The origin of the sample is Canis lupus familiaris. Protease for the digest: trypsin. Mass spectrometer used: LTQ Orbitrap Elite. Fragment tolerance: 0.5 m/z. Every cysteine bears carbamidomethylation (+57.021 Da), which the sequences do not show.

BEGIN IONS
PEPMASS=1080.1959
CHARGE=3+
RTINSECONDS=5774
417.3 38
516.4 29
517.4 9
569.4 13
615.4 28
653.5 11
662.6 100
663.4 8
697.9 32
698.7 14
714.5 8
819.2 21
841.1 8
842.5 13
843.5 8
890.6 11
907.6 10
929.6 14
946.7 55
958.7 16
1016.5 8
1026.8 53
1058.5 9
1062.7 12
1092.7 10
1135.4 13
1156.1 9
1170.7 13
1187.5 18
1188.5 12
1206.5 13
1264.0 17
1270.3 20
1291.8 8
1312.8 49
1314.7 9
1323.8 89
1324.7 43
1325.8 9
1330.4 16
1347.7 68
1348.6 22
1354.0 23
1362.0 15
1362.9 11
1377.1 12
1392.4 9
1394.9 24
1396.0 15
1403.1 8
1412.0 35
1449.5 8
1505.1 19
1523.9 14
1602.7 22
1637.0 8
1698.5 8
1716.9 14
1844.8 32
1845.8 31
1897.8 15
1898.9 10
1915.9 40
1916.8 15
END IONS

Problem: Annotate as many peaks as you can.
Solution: y4 at 417.3, y5 at 516.4, y5 isotope at 517.4, b5 at 569.4, y6 at 615.4, y12++ at 662.6, y13++ at 697.9, y7 at 714.5, y15++ at 819.2, y8 at 842.5, y8 isotope at 843.5, b8 at 929.6, y18++ at 946.7, b17++ at 958.7, y19++ at 1026.8, b9 at 1058.5, b20++ at 1135.4, b10 at 1187.5, b10 isotope at 1188.5, y22++ at 1206.5, y23++ at 1270.3, b23++ at 1312.8, y12 at 1323.8, y12 isotope at 1324.7, b11 at 1347.7, b11 isotope at 1348.6, b24++ at 1362.0, y25++ at 1392.4, y13 at 1394.9, y13 isotope at 1396.0, b25++ at 1412.0, y26++ at 1449.5, y14 or b28-H2O++ at 1523.9, b14 at 1602.7, y15 at 1637.0, b16 at 1844.8, b16 isotope at 1845.8, b17 at 1915.9, b17 isotope at 1916.8

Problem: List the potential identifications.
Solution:
1. QVNNLMQTEECPSALEAPQQQQVVVGQGR	near certain, 99%

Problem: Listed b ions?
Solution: b5, b8, b9, b10, b11, b14, b16, b17, b20, b23, b24 and b25.

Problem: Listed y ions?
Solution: y4, y5, y6, y7, y8, y12, y13, y15, y18, y19, y22, y23, y25 and y26.